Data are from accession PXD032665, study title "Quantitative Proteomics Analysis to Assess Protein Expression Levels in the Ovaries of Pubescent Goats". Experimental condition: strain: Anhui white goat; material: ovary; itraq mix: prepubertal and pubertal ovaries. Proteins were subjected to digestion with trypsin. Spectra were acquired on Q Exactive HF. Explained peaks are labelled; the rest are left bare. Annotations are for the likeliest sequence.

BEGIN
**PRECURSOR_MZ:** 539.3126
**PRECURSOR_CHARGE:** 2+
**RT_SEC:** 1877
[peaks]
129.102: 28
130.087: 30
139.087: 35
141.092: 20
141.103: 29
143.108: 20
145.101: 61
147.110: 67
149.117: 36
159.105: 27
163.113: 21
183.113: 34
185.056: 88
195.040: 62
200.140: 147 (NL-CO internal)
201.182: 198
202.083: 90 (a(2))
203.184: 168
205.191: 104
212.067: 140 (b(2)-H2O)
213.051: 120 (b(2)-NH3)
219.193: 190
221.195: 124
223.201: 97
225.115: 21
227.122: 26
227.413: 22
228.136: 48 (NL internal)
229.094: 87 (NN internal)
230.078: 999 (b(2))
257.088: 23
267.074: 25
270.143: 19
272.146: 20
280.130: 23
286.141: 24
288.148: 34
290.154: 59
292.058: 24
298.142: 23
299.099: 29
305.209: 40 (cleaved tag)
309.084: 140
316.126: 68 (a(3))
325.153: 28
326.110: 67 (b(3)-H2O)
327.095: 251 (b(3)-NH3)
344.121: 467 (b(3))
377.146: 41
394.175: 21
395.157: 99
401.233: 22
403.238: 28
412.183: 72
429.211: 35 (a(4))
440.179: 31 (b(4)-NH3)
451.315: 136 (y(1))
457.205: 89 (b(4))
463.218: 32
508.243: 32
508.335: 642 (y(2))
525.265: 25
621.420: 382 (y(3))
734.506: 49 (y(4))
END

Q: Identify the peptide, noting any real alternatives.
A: DNNLLGK(itraq8)
P(correct): 95%

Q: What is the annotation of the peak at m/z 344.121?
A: Ion: b(3). m/z: 344.121. Corresponds to the first 3 residues (DNN), charge 1+.

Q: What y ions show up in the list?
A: y1, y2, y3 and y4.

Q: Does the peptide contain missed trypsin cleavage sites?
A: It has none.

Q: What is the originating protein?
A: Heat shock-related 70 kDa protein 2 (HSPA2, Q9TUG3), residues 455 to 461; number of other genes with the same peptide: 12.